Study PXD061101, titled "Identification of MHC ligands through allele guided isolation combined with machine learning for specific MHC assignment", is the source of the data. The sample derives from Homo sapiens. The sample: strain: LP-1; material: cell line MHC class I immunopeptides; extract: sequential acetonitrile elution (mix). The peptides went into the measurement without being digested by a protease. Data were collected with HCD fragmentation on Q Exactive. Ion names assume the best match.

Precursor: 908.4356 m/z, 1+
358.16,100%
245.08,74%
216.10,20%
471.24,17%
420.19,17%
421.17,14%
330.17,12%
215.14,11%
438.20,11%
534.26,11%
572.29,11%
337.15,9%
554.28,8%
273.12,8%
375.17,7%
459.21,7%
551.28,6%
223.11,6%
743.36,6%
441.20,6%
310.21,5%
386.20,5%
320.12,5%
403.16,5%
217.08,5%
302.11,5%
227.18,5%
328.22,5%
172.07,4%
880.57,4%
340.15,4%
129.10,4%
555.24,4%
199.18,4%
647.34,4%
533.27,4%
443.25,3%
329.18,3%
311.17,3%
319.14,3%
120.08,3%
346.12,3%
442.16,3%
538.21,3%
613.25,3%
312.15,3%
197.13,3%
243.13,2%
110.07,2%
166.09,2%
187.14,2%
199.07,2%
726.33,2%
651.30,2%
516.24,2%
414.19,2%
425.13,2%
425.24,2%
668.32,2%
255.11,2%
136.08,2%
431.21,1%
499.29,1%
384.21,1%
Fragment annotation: 166.09 -> y1, 223.11 -> y2, 337.15 -> y3, 438.20 -> y4, 551.28 -> y5, 245.08 -> b2, 358.16 -> b3, 471.24 -> b4, 572.29 -> b5, 743.36 -> b7, 319.14 -> y3-H2O, 420.19 -> y4-H2O, 421.17 -> y4-NH3, 533.27 -> y5-H2O, 534.26 -> y5-NH3, 647.34 -> y6-NH3, 554.28 -> b5-H2O, 668.32 -> b6-H2O, 726.33 -> b7-NH3, 217.08 -> a2, 330.17 -> a3, 443.25 -> a4, 172.07 -> int(NG), 187.14 -> int(IT-CO), 197.13 -> int(IT-H2O), 199.18 -> int(II-CO), 215.14 -> int(IT), 216.10 -> int(TN), 227.18 -> int(II), 243.13 -> int(EI), 255.11 -> int(TNG-H2O), 273.12 -> int(TNG), 310.21 -> int(IIT-H2O), 311.17 -> int(ITN-H2O), 328.22 -> int(IIT), 329.18 -> int(ITN), 386.20 -> int(ITNG), 120.08 -> immonium F
Potential peptides:
1) DEIITNGF: near certain, 99%
Modifications: none
Bonds covered: 6 of 7
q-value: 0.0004
Protein: NAD-dependent protein deacetylase sirtuin-1 (SIRT1, Q96EB6)
Residues: 150-157